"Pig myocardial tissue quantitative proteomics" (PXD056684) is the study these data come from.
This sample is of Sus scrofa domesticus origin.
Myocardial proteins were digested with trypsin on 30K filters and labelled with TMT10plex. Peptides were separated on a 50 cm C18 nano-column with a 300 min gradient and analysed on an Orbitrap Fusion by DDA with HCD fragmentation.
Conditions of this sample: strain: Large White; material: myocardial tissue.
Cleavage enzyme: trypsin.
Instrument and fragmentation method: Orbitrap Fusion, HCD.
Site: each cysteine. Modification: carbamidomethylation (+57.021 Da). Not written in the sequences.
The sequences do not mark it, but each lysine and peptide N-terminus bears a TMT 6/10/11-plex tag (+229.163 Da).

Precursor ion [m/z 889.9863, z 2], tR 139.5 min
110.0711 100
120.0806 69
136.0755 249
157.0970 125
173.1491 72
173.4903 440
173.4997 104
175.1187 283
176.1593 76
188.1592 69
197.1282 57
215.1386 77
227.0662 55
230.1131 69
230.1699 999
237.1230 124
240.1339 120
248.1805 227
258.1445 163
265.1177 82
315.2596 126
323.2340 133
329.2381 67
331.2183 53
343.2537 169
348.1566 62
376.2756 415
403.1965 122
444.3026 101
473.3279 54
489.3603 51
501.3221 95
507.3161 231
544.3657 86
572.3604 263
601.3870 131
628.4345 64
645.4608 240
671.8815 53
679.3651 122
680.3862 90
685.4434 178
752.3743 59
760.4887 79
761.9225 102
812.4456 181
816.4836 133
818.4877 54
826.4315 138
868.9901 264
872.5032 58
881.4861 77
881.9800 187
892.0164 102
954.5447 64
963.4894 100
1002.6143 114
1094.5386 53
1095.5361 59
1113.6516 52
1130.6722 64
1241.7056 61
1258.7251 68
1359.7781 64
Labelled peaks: 230.1699 (cleaved tag); 376.2756 (y1); 572.3604 (b4); 507.3161 (y2); 685.4434 (b5); 343.2537 (b1); 826.4315 (y5); 816.4836 (b6); 315.2596 (a1); 679.3651 (y4); 444.3026 (b2); 110.0711 (immonium H); 963.4894 (y6); 501.3221 (b3); 544.3657 (a4); 120.0806 (immonium F); 230.1131 (internal TGA); 1095.5361 (y7 isotope); 473.3279 (a3); 1094.5386 (y7)
Best hit: LTGAIMHFGN(deam)MK (fairly high)
Molecular formula: C74[13C]8H133N17[15N]2O20S2 | Theoretical neutral mass: 1777.9625 Da | Precursor error: -2.5 ppm | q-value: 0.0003 | Order taken from the database: G9-N10